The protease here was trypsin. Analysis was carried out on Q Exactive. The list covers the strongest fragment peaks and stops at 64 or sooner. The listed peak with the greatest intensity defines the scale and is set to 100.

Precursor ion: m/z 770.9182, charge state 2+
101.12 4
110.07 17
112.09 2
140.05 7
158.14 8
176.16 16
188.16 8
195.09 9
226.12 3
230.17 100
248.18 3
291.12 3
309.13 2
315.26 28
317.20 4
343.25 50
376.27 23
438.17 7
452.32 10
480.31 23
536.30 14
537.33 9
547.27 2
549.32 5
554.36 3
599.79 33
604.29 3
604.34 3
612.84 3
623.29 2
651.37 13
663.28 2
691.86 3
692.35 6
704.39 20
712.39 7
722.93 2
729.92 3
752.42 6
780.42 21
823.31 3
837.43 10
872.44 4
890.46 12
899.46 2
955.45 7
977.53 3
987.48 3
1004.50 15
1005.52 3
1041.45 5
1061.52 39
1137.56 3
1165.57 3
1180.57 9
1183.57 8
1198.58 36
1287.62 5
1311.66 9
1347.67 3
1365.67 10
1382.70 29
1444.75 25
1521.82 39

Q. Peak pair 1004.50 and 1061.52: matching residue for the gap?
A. Observed difference: 57.02. Matching residue: glycine (G). Residue mass: 57.02.

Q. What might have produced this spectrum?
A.
#1 (tmt)-IHGNEGPAC(cam)K(tmt) (99%)

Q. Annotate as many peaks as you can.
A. {"cleaved tag": 230.17, "b1": 343.25, "y8": 1061.52, "y9": 1198.58, "y9^2": 599.79, "a1": 315.26, "b2": 480.31, "y1": 376.27, "b5": 780.42, "y4": 704.39, "Imm-H": 110.07, "y7": 1004.50, "y2": 536.30, "b4": 651.37, "y6": 890.46, "a2": 452.32, "b6": 837.43, "y9-H2O": 1180.57, "b3": 537.33, "internal-HG": 195.09, "internal-HGNE": 438.17, "a5": 752.42, "y6-H2O": 872.44, "a8": 977.53, "b9": 1165.57, "y7-NH3": 987.48, "a9": 1137.56, "internal-GPA": 226.12, "b8": 1005.52, "internal-HGN": 309.13}

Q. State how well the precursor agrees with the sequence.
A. Error in ppm: -1.0 (calculated m/z 770.9189).

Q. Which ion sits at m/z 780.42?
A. The ion b5 accounts for m/z 780.42: the first 5 residues (IHGNE), charge 1+.

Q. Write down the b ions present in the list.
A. b1, b2, b3, b4, b5, b6, b8 and b9.